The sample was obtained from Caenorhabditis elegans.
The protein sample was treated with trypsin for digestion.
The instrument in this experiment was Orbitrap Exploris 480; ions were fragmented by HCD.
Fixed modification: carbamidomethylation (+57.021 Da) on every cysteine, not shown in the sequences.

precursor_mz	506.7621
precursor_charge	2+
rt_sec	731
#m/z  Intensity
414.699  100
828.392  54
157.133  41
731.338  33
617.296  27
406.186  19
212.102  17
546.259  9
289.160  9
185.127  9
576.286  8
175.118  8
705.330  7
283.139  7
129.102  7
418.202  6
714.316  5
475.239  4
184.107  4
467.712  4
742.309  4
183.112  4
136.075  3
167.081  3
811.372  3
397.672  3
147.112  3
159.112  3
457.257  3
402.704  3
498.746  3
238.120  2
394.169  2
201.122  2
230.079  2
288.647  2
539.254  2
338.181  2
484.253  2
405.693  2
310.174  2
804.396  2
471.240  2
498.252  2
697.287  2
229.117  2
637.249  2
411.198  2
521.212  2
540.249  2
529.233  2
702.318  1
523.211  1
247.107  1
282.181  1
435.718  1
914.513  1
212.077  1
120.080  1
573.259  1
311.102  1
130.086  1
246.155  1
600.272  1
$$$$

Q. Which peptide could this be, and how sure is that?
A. ALPNAQENR
Posterior probability: 99%
Alternatives: none

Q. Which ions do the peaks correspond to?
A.
175.12 y1
289.16 y2
418.20 y3
546.26 y4
617.30 y5
731.34 y6
828.39 y7
414.70 y7 2+
471.24 y8 2+
185.13 b2
282.18 b3
529.23 y4-NH3
600.27 y5-NH3
714.32 y6-NH3
811.37 y7-NH3
405.69 y7-H2O 2+
406.19 y7-NH3 2+
157.13 a2
184.11 internal PN-CO
212.10 internal PN
283.14 internal PNA
411.20 internal PNAQ

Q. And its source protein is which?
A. SOSS complex subunit A homolog (ints-3, W6RQY9), residues 337 to 345.

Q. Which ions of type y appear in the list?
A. y1, y2, y3, y4, y5, y6, y7 and y8.